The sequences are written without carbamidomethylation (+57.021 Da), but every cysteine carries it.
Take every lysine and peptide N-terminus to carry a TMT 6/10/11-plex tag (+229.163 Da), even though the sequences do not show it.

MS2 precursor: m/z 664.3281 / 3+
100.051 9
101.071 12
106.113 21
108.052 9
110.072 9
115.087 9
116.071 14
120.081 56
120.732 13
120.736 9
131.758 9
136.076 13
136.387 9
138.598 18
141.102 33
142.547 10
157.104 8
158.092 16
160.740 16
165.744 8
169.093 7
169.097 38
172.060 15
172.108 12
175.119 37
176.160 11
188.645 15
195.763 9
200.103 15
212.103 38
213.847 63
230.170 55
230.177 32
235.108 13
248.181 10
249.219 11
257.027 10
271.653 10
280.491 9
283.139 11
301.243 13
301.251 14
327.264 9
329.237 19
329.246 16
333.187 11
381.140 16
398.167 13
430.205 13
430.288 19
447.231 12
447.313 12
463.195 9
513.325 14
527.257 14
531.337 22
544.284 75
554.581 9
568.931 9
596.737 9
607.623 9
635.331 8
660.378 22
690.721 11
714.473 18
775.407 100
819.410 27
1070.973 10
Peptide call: VTTEDPANDFQPNTGR, 99%
Mods: only the fixed ones
Formula: C81[13C]4H132N23[15N]O31
Monoisotopic mass: 1989.9595 Da
Precursor error: +1.5 ppm
Share of listed intensity explained: 45%
Backbone bonds with an ion: 10 of 15
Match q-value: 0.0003
Protein match: Pyruvate carboxylase (Pcb, Q0E9E2)
Residues: 380-395
Protein's organism: Drosophila melanogaster
Fragment matches:
101.071 → immonium Q
120.081 → immonium F
158.092 → y1-NH3+
175.119 → y1+
230.170 → tag ion
283.139 → int PAN
301.243 → a1+
329.237 → b1+
333.187 → y3+
398.167 → int DPAN
430.205 → y4-NH3+
430.288 → b2+
447.231 → y4+
513.325 → b3-H2O+
527.257 → y5-NH3+
531.337 → b3+
544.284 → y5+
660.378 → b4+
775.407 → b5+
819.410 → y7+

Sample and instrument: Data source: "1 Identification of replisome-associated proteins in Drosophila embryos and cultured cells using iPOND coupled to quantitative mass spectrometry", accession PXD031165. The biological material was derived from Drosophila melanogaster. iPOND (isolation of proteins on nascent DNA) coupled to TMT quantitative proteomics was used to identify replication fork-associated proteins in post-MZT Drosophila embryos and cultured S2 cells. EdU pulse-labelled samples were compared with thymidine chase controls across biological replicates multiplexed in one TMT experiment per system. Conditions of this sample: material: whole embryos; time: 3-5 h after egg laying (post-MZT); extract: iPOND streptavidin pull-down of EdU-labelled nascent chromatin; multiplexed conditions: EdU pulse and thymidine chase replicates. The proteins underwent trypsin digestion. Precursor fragmentation: HCD.